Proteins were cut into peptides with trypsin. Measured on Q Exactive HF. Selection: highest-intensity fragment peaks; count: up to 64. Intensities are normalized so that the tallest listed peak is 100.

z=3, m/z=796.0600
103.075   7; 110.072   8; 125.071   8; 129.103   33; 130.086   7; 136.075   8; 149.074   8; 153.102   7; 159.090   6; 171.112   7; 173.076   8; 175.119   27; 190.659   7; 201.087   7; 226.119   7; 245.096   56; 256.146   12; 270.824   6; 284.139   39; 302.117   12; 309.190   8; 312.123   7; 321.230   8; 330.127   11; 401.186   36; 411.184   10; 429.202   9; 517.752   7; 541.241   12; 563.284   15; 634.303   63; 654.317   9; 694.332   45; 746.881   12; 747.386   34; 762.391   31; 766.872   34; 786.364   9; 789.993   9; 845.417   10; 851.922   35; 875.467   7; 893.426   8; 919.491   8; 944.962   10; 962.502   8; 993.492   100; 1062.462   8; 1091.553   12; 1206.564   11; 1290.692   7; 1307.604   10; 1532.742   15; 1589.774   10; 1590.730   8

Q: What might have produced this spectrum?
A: VGPM(ox)PWLGPQTDESIKGLC(cam)ER, probability 99%

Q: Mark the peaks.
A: 129.103: a2 | 159.090: immonium W | 171.112: LG internal | 175.119: y1 | 226.119: PQ internal | 245.096: PM(ox) internal | 256.146: PW-CO internal | 284.139: PW internal | 302.117: GPM(ox) internal | 401.186: b4 | 634.303: y5 | 654.317: y11(2+) | 762.391: y6 | 766.872: y13(2+) | 786.364: y14-H2O(2+) | 851.922: y15(2+) | 875.467: y7 | 944.962: y16(2+) | 962.502: y8 | 993.492: y17(2+) | 1091.553: y9 | 1206.564: y10 | 1307.604: y11 | 1532.742: y13 | 1589.774: y14

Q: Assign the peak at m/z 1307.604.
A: m/z 1307.604 is assigned as y11, that is, the last 11 residues (TDESIKGLCER), charge 1+.

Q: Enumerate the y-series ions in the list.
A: y1, y5, y6, y7, y8, y9, y10, y11, y13, y14, y15, y16 and y17.

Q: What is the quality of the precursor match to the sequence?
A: The deviation from the calculated m/z of 796.0558 is +5.2 ppm.